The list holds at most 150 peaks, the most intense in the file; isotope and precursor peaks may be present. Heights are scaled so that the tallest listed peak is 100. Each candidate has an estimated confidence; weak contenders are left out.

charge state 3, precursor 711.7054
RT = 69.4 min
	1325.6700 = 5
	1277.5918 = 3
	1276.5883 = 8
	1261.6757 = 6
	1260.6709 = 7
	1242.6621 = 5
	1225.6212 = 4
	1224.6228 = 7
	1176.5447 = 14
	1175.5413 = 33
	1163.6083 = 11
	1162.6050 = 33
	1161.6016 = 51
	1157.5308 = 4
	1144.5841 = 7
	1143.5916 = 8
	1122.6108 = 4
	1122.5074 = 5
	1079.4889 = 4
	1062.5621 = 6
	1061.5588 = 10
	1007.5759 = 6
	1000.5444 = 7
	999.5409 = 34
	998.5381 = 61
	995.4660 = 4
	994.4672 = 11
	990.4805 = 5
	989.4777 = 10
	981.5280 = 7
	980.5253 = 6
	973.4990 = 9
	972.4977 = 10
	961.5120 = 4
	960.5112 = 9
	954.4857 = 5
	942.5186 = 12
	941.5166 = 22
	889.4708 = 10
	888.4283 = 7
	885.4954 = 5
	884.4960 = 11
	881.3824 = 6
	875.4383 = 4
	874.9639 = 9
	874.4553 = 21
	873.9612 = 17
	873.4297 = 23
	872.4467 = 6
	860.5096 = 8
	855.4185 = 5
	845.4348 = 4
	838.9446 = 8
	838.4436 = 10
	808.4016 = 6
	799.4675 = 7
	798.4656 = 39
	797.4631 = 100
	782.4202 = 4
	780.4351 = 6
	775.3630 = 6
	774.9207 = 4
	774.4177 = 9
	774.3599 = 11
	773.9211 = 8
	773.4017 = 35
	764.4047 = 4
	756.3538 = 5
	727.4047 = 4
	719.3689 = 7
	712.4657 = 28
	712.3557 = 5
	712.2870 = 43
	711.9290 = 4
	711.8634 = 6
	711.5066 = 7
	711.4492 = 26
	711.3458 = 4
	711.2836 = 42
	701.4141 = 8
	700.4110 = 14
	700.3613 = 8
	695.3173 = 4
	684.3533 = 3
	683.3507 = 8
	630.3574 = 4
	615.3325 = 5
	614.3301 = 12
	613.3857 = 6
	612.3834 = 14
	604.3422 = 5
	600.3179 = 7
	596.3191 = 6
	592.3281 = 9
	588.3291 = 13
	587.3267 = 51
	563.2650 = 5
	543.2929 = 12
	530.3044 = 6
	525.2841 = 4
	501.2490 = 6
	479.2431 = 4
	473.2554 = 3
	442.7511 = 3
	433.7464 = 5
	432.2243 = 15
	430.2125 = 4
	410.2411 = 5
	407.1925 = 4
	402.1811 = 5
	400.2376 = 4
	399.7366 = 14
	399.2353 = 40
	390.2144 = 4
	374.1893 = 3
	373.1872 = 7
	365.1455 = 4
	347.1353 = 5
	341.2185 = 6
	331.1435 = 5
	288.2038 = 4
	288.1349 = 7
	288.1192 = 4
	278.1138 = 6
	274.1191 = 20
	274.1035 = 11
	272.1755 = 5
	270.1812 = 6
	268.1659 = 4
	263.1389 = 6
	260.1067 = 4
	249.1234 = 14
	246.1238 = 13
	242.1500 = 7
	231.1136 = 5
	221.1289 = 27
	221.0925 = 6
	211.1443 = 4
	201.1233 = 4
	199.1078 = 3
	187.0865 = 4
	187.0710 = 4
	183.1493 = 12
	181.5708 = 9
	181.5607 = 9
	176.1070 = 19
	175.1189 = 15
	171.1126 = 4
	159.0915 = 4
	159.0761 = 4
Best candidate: SWVK[+42.0106]AC[+57.0215]VVYGGSPIGNQLR
Assignment confidence: confident, 99%
Lower-ranked matches: none in contention
Modifications: acetylation on K4 and carbamidomethylation on C6
Formula: C95H149N27O27S
Monoisotopic mass: 2132.0837 Da
Mass error: +5.0 ppm
Intensity explained: 54%
Taxon: Saccharomyces cerevisiae
Order not fixed by the main ion series: S1-W2, N16-Q17
Peaks accounted for: 159.0915 is imm(W), 171.1126 is int IG, 175.1189 is y_1, 183.1493 is int PI-28, 211.1443 is int PI, 221.0925 is int YG, 242.1500 is int K[+42.0106]A, 246.1238 is a_2, 260.1067 is int C[+57.0215]V, 263.1389 is int VY, 268.1659 is int PIG, 270.1812 is int VK[+42.0106], 274.1191 is b_2, 278.1138 is int YGG, 288.2038 is y_2, 331.1435 is int AC[+57.0215]V, 341.2185 is int VK[+42.0106]A, 365.1455 is int YGGS, 373.1872 is b_3, 374.1893 is b_3 iso1, 399.2353 is y_7^2, 399.7366 is y_7^2 iso1, 400.2376 is y_7^2 iso2, 402.1811 is int K[+42.0106]AC[+57.0215], 430.2125 is int AC[+57.0215]VV, 433.7464 is y_8-18^2, 442.7511 is y_8^2, 501.2490 is int VK[+42.0106]AC[+57.0215], 525.2841 is b_4-18, 530.3044 is y_4, 543.2929 is b_4, 587.3267 is y_5, 588.3291 is y_5 iso1, 596.3191 is b_5-18, 614.3301 is b_5, 615.3325 is b_5 iso1, 700.4110 is y_6, 701.4141 is y_6 iso1, 756.3538 is b_6-18, 774.3599 is b_6, 775.3630 is b_6 iso1, 780.4351 is y_7-17, 797.4631 is y_7, 798.4656 is y_7 iso1, 799.4675 is y_7 iso2, 845.4348 is a_7, 855.4185 is b_7-18, 872.4467 is y_16-17^2, 873.4297 is b_7, 884.4960 is y_8, 885.4954 is y_8 iso1, 941.5166 is y_9, 942.5186 is y_9 iso1, 954.4857 is b_8-18, 972.4977 is b_8, 973.4990 is b_8 iso1, 980.5253 is y_10-18, 981.5280 is y_10-18 iso1, 998.5381 is y_10, 999.5409 is y_10 iso1, 1000.5444 is y_10 iso2, 1143.5916 is y_11-18, 1161.6016 is y_11, 1162.6050 is y_11 iso1, 1163.6083 is y_11 iso2, 1242.6621 is y_12-18, 1260.6709 is y_12, 1261.6757 is y_12 iso1

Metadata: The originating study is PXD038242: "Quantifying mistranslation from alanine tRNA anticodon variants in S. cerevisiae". Origin (species): Saccharomyces cerevisiae. Sample details: material: cells; medium: medium lacking leucine and uracil. Digestion: trypsin. Measured on Orbitrap Eclipse (HCD).